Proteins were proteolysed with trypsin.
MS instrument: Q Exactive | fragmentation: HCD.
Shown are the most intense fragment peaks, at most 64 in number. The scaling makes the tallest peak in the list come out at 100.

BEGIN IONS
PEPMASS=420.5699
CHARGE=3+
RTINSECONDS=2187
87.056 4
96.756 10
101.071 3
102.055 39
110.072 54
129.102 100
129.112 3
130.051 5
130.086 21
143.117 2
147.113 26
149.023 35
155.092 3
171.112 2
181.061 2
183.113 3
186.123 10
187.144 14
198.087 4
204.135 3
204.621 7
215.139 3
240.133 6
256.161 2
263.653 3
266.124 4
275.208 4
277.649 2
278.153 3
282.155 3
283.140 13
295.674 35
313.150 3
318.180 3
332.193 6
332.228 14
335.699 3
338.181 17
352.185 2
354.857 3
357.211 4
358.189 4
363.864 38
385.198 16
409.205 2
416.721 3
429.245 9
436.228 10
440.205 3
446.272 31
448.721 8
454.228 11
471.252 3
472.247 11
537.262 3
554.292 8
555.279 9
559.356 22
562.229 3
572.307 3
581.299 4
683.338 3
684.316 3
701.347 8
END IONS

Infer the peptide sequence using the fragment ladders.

With a charge of 3+, the precursor at m/z 420.5699 amounts to 1258.688 Da as a neutral molecule.

Start at 19.018 (water plus a proton) and follow the y series from the C-terminus:
y1 147.113: +128.095 = K
y2 275.208: +128.095 = K
y3 332.228: +57.020 = G
y4 446.272: +114.044 = N
y5 559.356: +113.084 = L/I
Going from the last y ion to the whole peptide (MH+): 700.34 = residues not identified by this step

Reading from the N-terminal end, the b series starts at a proton (1.007):
b ion 357.211: +356.204 = residues not identified by this step
b ion 471.252: +114.041 = N
b ion 572.307: +101.055 = T
b ion 701.347: +129.040 = E

Combined: [356.204 Da]NTELNGKK. These steps give only the mass of each gap. L = Leu or Ile.

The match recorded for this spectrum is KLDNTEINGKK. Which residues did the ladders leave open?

356.204: KLD, 356.206 by calculation
Its calculated mass is 1258.688 Da, and the precursor gives 1258.688.

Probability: 0.99
Peak identities: 129.10 y1-H2O, 102.06 Imm-E, 446.27 y4, 147.11 y1, 559.36 y5, 130.09 y1-NH3, 332.23 y3, 454.23 b4-NH3, 429.25 y4-NH3, 555.28 b5-NH3, 701.35 b6, 554.29 b5-H2O, 357.21 b3, 87.06 Imm-N, 275.21 y2, 572.31 b5, 684.32 b6-NH3, 471.25 b4, 683.34 b6-H2O, 335.70 y6-H2O 2+, 277.65 b5-H2O 2+